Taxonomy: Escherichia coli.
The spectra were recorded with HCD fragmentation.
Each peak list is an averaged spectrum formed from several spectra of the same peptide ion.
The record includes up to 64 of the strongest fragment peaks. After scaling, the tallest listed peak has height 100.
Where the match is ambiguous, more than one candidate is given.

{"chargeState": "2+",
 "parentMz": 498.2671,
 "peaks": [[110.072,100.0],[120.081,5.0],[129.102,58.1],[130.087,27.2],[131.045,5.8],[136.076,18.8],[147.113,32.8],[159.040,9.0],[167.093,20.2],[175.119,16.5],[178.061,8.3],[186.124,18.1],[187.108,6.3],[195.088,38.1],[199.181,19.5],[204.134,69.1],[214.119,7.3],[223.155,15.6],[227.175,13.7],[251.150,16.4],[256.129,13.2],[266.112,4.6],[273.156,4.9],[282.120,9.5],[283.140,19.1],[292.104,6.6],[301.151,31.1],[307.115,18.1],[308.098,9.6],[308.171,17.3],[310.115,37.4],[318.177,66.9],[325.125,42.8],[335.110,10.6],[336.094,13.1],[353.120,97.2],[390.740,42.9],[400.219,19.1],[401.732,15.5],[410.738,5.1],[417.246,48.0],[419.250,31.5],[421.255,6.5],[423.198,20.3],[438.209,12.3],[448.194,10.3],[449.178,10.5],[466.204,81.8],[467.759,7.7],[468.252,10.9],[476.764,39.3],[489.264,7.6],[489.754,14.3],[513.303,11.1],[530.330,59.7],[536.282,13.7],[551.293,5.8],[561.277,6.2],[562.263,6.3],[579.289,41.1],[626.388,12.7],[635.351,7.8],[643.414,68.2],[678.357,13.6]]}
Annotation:
* 147.113 = y1
* 204.134 = y2
* 318.177 = y3
* 417.246 = y4
* 530.330 = y5
* 643.414 = y6
* 390.740 = y7^2
* 419.250 = y8^2
* 159.040 = b1
* 353.120 = b3
* 466.204 = b4
* 579.289 = b5
* 678.357 = b6
* 129.102 = y1-H2O
* 130.087 = y1-NH3
* 186.124 = y2-H2O
* 187.108 = y2-NH3
* 301.151 = y3-NH3
* 400.219 = y4-NH3
* 513.303 = y5-NH3
* 626.388 = y6-NH3
* 410.738 = y8-NH3^2
* 335.110 = b3-H2O
* 448.194 = b4-H2O
* 561.277 = b5-H2O
* 131.045 = a1
* 325.125 = a3
* 438.209 = a4
* 551.293 = a5
* 489.264 = precursor-H2O^2
* 489.754 = precursor-NH3^2
* 167.093 = int. GH-CO
* 195.088 = int. GH
* 199.181 = int. LI-CO
* 214.119 = int. VN
* 223.155 = int. HL-CO
* 227.175 = int. LI
* 251.150 = int. HL
* 308.171 = int. GHL
* 421.255 = int. GHLI
* 110.072 = imm(H)
Hits:
#1 (+43.01)-DGHLIVNGK: 99%
Modifications: carbamylation on the N-terminus
Molecular formula: C42H70N14O14
Calculated mass: 994.5196 Da
Protein match: Glyceraldehyde-3-phosphate dehydrogenase A (gapA, P0A9B2)
Order not shown by the fragments: none